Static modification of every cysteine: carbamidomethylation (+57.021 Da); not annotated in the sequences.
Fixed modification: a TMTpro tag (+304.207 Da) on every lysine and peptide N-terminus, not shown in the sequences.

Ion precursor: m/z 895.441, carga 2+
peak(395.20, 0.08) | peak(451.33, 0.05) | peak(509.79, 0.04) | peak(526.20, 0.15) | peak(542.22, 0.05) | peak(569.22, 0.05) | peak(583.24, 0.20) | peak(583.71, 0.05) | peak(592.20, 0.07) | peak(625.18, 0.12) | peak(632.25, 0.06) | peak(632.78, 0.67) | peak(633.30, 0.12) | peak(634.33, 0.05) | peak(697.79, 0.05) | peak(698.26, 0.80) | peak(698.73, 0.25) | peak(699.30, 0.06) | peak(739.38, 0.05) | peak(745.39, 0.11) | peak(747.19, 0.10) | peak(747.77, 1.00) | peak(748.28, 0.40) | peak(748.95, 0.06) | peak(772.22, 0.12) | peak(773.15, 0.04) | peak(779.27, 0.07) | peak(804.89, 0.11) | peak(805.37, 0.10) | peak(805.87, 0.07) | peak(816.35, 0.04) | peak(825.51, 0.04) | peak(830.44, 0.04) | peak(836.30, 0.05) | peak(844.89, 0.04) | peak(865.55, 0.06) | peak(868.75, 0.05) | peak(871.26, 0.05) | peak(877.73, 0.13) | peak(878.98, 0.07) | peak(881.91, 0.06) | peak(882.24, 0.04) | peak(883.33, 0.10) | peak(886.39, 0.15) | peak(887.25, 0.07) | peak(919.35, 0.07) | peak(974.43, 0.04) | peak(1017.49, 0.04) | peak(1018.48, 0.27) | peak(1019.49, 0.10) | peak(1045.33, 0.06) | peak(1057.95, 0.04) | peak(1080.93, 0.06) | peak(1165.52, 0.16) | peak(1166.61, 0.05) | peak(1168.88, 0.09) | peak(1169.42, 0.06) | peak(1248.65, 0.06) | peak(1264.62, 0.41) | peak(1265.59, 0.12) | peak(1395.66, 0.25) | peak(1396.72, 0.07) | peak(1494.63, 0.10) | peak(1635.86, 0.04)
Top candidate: NLDSNAVM[Oxidation]VMVNY, probability 99%
PTMs: oxidation on M8
Molecular formula: C70[13C]7H125N17[15N]2O25S2
Matched intensity: 28%
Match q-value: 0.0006
Order taken from the database: N1-A6, N12-Y13
Annotation: 1264.62 -> b9+ | 1018.48 -> b7+ | 1395.66 -> b10+ | 1165.52 -> b8+ | 526.20 -> y4+ | 886.39 -> p-H2O++ | 625.18 -> y5+ | 1265.59 -> b9+ isotope | 772.22 -> y6+ | 1494.63 -> b11+ | 1019.49 -> b7+ isotope | 395.20 -> y3+ | 1396.72 -> b10+ isotope | 919.35 -> b6+ | 1166.61 -> b8+ isotope | 871.26 -> y7+ | 773.15 -> y6+ isotope | 830.44 -> b5-H2O+

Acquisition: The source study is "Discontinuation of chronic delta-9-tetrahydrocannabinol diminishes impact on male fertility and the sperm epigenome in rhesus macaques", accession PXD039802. Sample organism: Macaca mulatta. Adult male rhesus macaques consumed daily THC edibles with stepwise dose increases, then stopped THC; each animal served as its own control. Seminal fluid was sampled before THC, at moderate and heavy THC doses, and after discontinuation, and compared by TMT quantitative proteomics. Sample conditions: run type: fraction series; material: seminal fluid; mixed conditions: pre-THC, moderate THC, heavy THC and post-discontinuation samples plus pooled reference. Peptides were produced with trypsin as the protease. MS used: Orbitrap Fusion. Low-resolution MS/MS; allow 0.5 m/z on fragment masses.